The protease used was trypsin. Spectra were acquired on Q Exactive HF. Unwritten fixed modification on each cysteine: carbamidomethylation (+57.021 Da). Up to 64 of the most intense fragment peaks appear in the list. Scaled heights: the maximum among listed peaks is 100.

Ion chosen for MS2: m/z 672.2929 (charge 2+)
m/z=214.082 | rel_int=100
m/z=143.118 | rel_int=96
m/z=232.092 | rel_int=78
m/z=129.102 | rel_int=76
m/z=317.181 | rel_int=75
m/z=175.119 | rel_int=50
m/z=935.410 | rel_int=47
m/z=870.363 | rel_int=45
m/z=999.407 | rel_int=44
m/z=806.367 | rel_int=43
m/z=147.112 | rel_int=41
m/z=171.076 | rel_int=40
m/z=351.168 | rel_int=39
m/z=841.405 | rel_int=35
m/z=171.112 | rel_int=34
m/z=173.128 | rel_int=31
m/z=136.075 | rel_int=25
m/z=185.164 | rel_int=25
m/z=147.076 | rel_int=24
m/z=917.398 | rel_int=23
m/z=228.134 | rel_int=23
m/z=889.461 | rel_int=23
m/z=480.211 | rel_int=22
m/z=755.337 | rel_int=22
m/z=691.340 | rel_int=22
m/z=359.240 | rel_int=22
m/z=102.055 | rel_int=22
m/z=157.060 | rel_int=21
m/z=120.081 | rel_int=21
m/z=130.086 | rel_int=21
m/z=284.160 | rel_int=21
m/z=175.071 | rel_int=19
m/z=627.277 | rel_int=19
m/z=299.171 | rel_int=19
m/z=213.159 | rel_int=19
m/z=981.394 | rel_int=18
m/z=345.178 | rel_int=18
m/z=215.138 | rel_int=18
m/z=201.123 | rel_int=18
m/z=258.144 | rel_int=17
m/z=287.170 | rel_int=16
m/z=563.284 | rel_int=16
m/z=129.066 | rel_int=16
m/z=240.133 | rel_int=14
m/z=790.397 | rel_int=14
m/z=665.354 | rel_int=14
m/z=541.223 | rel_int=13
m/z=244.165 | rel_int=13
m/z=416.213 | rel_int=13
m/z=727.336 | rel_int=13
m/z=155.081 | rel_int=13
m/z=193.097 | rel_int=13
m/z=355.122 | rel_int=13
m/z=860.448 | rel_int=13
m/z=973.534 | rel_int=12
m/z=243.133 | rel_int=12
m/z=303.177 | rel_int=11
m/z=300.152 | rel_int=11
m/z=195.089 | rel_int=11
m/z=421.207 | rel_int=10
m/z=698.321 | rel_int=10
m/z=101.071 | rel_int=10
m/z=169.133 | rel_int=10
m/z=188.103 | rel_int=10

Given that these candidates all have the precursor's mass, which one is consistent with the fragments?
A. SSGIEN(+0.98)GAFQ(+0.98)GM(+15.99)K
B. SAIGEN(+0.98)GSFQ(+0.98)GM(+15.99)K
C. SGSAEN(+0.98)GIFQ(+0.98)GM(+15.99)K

Choice A, SSGIEN(+0.98)GAFQ(+0.98)GM(+15.99)K.

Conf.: secure
Peak assignments: {"b3-H2O": 214.082, "b3": 232.092, "y1-H2O": 129.102, "a4": 317.181, "y9-CH4SO": 935.410, "y8": 870.363, "y9": 999.407, "y8-CH4SO": 806.367, "y1": 147.112, "y3": 351.168, "a2": 147.076, "y4": 480.211, "y7": 755.337, "y7-CH4SO": 691.340, "Imm-E": 102.055, "b2-H2O": 157.060, "Imm-F": 120.081, "y1-NH3": 130.086, "b2": 175.071, "y5": 627.277, "y9-H2O": 981.394, "b4": 345.178, "int(SGI)": 258.144, "y3-CH4SO": 287.170, "y5-CH4SO": 563.284, "int(SGI-H2O)": 240.133, "y4-CH4SO": 416.213, "y6": 698.321}